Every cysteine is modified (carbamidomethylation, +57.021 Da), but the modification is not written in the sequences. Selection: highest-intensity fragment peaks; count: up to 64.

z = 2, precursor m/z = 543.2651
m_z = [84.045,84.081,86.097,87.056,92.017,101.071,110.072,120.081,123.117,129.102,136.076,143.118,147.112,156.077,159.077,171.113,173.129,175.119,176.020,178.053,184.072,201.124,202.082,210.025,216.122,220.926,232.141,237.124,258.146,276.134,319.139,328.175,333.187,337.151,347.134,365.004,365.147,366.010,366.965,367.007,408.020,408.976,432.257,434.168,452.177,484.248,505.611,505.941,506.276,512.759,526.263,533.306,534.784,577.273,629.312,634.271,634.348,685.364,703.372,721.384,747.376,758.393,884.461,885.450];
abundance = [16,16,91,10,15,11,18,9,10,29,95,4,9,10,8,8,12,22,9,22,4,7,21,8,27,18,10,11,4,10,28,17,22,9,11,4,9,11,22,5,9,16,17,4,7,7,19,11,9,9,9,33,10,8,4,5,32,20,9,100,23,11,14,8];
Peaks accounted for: 175.119: y1; 232.141: y2; 333.187: y3; 432.257: y4; 533.306: y5; 634.348: y6; 721.384: y7; 202.082: b2; 365.147: b3; 452.177: b4; 703.372: y7-H2O; 484.248: y9-H2O++; 184.072: b2-H2O; 347.134: b3-H2O; 434.168: b4-H2O; 337.151: a3; 258.146: VTG internal; 136.076: immonium Y
Rank 1: [+43.0058]-GTYSTTVTGR [0.85]
Formula: C44H72N14O18
Calculated monoisotopic mass: 1084.5149 Da
Precursor error: +0.7 ppm
Intensity explained: 39%
Bonds covered: 8 of 9
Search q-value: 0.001
Taxon: Homo sapiens

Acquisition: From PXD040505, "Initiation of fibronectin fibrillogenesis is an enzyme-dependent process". The sample was obtained from Homo sapiens. The sample was digested using trypsin. Fragmentation technique: HCD.